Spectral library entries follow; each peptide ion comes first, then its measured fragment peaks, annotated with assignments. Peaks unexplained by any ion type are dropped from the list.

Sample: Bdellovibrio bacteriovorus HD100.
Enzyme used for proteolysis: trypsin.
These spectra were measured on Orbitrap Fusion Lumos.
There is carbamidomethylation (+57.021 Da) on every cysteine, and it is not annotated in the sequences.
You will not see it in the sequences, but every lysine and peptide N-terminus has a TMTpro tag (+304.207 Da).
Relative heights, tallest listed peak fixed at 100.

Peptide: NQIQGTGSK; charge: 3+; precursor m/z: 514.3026
289.185  2 "y3-H2O^2"
305.214  6 "intact tag"
339.710  1 "y4-H2O^2"
368.220  3 "y5-H2O^2"
391.262  2 "a1"
419.257  31 "b1"
432.249  4 "y6-H2O^2"
451.320  21 "y1"
519.321  13 "a2"
530.288  2 "b2-NH3"
538.352  17 "y2"
547.316  100 "b2"
577.360  2 "y3-H2O"
595.373  28 "y3"
632.405  9 "a3"
643.372  2 "b3-NH3"
660.400  27 "b3"
678.411  1 "y4-H2O"
696.421  6 "y4"
735.432  9 "y5-H2O"
753.442  20 "y5"
760.465  1 "a4"
788.458  6 "b4"
828.457  1 "b5-NH3"
845.480  4 "b5"
863.492  3 "y6-H2O"
864.475  5 "y6-NH3"
881.503  3 "y6"
ID confidence: firm